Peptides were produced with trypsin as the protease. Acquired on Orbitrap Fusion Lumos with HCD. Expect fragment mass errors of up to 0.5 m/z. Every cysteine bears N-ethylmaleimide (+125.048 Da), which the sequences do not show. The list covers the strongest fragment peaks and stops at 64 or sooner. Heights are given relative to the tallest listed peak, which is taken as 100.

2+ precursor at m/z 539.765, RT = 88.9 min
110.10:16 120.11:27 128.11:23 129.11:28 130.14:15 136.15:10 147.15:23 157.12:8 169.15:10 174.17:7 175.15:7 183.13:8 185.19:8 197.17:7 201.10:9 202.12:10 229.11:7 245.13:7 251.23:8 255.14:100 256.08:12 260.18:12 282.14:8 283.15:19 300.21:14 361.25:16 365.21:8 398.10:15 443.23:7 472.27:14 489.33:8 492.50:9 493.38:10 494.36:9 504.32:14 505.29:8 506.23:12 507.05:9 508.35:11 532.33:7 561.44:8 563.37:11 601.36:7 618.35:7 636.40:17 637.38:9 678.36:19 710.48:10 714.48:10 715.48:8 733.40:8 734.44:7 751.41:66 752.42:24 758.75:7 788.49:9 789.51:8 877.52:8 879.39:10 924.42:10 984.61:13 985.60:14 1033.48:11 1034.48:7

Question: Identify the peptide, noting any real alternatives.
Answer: CVDFQTLK
Confidence: confident, 99%

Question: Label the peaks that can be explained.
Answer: Imm-F at 120.11, y1-H2O at 129.11, y1 at 147.15, a1 at 201.10, y4++ at 245.13, y2 at 260.18, a2 at 300.21, y3 at 361.25, b3 at 443.23, y4-NH3 at 472.27, y4 at 489.33, y5-H2O at 618.35, y5 at 636.40, y5 M+1 at 637.38, y6-H2O at 733.40, y6 at 751.41, y6 M+1 at 752.42